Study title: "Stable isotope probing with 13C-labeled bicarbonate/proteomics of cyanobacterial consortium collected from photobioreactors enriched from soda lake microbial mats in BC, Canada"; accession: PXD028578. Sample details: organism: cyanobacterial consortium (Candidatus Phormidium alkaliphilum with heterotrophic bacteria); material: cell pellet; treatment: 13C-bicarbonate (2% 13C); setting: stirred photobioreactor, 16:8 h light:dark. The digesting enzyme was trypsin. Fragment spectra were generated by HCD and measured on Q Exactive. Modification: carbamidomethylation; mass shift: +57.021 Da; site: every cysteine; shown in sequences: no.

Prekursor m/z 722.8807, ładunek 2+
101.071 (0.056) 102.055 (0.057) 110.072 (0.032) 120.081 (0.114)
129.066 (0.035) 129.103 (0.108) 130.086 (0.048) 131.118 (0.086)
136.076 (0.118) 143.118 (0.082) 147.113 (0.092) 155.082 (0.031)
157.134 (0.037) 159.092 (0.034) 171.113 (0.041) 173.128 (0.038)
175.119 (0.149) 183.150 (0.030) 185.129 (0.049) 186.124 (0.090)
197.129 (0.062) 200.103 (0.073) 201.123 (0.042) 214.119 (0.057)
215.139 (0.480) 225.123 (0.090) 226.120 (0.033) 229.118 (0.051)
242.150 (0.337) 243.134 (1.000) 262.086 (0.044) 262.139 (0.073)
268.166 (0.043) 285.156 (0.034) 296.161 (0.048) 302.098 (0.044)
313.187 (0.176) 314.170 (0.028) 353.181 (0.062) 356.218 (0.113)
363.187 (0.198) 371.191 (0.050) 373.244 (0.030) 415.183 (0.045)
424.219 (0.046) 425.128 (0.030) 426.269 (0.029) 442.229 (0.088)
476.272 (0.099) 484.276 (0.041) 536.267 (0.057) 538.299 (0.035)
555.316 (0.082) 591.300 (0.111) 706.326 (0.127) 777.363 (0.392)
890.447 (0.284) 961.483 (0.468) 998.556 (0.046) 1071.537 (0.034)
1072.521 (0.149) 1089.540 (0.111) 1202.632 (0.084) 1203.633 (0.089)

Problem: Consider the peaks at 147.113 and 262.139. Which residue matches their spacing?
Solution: The gap equals 115.026 and corresponds to aspartate (D), which has a residue mass of 115.027.

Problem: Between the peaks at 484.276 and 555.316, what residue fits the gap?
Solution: The gap comes to 71.040. The residue that fits is alanine (A), residue mass 71.037.

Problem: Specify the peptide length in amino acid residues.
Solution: 13 residues.

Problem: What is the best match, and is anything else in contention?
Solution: LEIQAIADDITDK
Match confidence: 0.99

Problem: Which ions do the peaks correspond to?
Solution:
ion	m/z
Q immonium	101.071
E immonium	102.055
y_1-H2O	129.103
y_1-NH3	130.086
y_1	147.113
internal AI-CO	157.134
internal AI	185.129
internal QA	200.103
internal DI-CO	201.123
a_2	215.139
b_2-H2O	225.123
internal DI	229.118
internal IQ	242.150
b_2	243.134
y_2	262.139
internal ADD	302.098
internal IQA	313.187
internal EIQ-H2O	353.181
b_3	356.218
y_3	363.187
internal EIQ	371.191
internal IADD	415.183
internal IQAI	426.269
internal EIQA	442.229
y_4	476.272
b_4	484.276
y_10-H2O^2	536.267
b_5	555.316
y_5	591.300
y_6	706.326
y_7	777.363
y_8	890.447
y_9	961.483
y_10-H2O	1071.537
y_10-NH3	1072.521
y_10	1089.540
y_11	1202.632
y_11 iso1	1203.633

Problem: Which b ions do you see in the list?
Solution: b2, b3, b4 and b5.